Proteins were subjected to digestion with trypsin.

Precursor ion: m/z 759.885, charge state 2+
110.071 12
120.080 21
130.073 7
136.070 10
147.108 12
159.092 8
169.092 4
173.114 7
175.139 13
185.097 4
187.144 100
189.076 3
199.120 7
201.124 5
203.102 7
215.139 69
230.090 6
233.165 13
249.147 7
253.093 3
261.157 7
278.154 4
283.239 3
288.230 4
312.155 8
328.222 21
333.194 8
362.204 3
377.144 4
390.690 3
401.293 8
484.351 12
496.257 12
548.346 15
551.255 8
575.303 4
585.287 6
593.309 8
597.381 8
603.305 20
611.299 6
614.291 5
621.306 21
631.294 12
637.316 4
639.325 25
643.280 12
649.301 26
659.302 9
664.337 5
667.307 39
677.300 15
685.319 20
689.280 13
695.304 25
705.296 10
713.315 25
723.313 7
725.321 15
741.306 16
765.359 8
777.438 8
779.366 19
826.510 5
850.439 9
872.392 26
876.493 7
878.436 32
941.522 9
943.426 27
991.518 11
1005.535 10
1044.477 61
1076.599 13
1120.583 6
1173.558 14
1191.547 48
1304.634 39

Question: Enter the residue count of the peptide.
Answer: The peptide is 12 residues long.

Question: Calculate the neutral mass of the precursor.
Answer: 1517.755 Da, which is the difference m/z − 1.00728 multiplied by 2.

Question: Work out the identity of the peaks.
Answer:
imm(F)	120.080
imm(W)	159.092
a2	187.144
b2	215.139
int LF-CO	233.165
int LF	261.157
b3	328.222
y2	333.194
int LFT	362.204
int FND	377.144
y3	496.257
y5	725.321
y6	872.392
y7	943.426
y8	1044.477
y9	1191.547
y10	1304.634

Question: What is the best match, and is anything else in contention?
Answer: TILFTAFNDYWK
Confidence in the match: 0.99

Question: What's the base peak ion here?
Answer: m/z 187.144, ion a2, the first 2 residues (TI), charge 1+, minus CO.